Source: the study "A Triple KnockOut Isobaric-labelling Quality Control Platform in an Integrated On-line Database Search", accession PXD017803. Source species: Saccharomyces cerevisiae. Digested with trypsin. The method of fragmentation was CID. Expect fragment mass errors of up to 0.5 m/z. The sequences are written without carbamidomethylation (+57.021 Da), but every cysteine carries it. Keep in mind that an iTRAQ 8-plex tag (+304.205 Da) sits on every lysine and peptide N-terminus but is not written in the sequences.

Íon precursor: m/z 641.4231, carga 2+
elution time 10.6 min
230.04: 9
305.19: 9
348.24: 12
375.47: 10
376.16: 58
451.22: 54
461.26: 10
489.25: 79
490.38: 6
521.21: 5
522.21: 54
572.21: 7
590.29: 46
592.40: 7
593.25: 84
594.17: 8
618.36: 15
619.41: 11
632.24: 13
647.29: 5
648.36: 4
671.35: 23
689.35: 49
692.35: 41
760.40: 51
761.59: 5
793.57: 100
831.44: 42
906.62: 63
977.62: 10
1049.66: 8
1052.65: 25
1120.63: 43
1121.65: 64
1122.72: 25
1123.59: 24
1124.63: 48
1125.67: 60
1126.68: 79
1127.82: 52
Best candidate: AITVAAK (secure, 99%)
Chemical formula: C44[13C]14H104N14[15N]2O15
Precursor error: +3.0 ppm
Intensity explained: 61%
Bonds covered: 6 of 6
Order not fixed by the main ion series: none
Matched peaks:
793.57  y5
593.25  y3
489.25  b2
906.62  y6
376.16  b1
451.22  y1
522.21  y2
760.40  b5
689.35  b4
590.29  b3
831.44  b6
692.35  y4
671.35  b4-H2O
632.24  p-H2O²⁺
348.24  a1
461.26  a2
594.17  y3+i
572.21  b3-H2O
490.38  b2+i
761.59  b5+i